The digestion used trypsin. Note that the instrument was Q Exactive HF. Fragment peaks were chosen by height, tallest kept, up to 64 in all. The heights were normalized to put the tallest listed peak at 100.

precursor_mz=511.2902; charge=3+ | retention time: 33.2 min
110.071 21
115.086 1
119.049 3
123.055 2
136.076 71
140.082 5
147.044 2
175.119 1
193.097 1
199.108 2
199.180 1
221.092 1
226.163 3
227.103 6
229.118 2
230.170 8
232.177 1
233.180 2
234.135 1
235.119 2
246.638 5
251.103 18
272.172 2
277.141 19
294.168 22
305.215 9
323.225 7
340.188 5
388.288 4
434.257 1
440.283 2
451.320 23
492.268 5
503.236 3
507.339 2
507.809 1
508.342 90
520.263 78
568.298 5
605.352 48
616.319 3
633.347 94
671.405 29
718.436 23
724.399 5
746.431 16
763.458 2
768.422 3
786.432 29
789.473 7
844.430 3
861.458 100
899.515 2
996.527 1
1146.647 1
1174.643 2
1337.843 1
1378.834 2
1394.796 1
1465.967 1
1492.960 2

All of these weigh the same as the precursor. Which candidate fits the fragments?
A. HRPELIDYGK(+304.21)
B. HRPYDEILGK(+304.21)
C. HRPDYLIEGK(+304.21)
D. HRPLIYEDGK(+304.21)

A

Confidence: near certain, 99%
Annotated peaks: y1 = 451.320, y1++ = 226.163, y2 = 508.342, y3 = 671.405, y4 = 786.432, y5 = 899.515, y9 = 1394.796, b2 = 294.168, b4 = 520.263, b5 = 633.347, b6 = 746.431, b7 = 861.458, y4-H2O = 768.422, b2-NH3 = 277.141, b4-NH3 = 503.236, b5-NH3 = 616.319, b7-NH3 = 844.430, a4 = 492.268, a5 = 605.352, a6 = 718.436, internal YG-CO = 193.097, internal PE-CO = 199.108, internal YG = 221.092, internal PE = 227.103, internal ID = 229.118, internal PEL = 340.188, internal PELID = 568.298, imm H = 110.071, imm Y = 136.076, whole tag = 305.215